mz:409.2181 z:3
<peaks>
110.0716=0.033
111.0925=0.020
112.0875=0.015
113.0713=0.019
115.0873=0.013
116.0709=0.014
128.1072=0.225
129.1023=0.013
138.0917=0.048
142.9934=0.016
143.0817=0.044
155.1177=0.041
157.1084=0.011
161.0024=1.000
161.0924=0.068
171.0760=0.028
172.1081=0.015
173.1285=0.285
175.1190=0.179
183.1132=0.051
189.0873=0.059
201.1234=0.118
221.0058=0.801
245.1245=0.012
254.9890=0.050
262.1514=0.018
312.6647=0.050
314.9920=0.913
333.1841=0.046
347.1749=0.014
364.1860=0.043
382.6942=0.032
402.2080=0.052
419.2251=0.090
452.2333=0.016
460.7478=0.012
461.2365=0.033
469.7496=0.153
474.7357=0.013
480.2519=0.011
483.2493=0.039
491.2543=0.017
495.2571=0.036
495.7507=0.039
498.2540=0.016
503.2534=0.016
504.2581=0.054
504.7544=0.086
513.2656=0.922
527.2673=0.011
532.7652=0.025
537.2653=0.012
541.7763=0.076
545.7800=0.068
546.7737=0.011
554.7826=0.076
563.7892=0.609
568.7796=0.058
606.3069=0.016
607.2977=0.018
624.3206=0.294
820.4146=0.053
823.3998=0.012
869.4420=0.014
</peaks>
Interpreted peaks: 175.1190 y1+ +R, 262.1514 y2+ +S, 333.1841 y3+ +A, 527.2673 y5+ +GH, 624.3206 y6+ +P, 312.6647 y6++, 419.2251 y8++ +GR, 469.7496 y9++ +T, 513.2656 y10++ +S, 563.7892 y11++ +T, 201.1234 b2+ +VT, 157.1084 y1-H2O+, 245.1245 y2-NH3+, 452.2333 y4-H2O+, 606.3069 y6-H2O+, 607.2977 y6-NH3+, 820.4146 y8-NH3+, 460.7478 y9-H2O++, 461.2365 y9-NH3++, 504.2581 y10-H2O++, 504.7544 y10-NH3++, 554.7826 y11-H2O++, 183.1132 b2-H2O+, 173.1285 a2+, 161.0924 int TS-CO, 171.0760 int TS-H2O, 189.0873 int TS, 402.2080 int STGR, 110.0716 immonium H, 112.0875 immonium R-NH3
Candidates, best first:
1) VTSTGRPGHASR: 0.99
Molecular formula: C49H84N20O17
Theoretical neutral mass: 1224.6323 Da
Mass error: +0.1 ppm
Bonds covered: 9 of 11
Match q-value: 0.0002
Protein: Aminoacylase-1 (ACY1, Q03154)
Protein positions: 198-209
Order not fixed by the main ion series: G5-R6, G8-H9

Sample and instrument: Taxon: Homo sapiens. Recorded for this sample: run type: fraction series; material: kidney cortex biopsy, pooled; fraction: gel slice 16. Digest: trypsin. The experiment used Q Exactive HF as its mass spectrometer.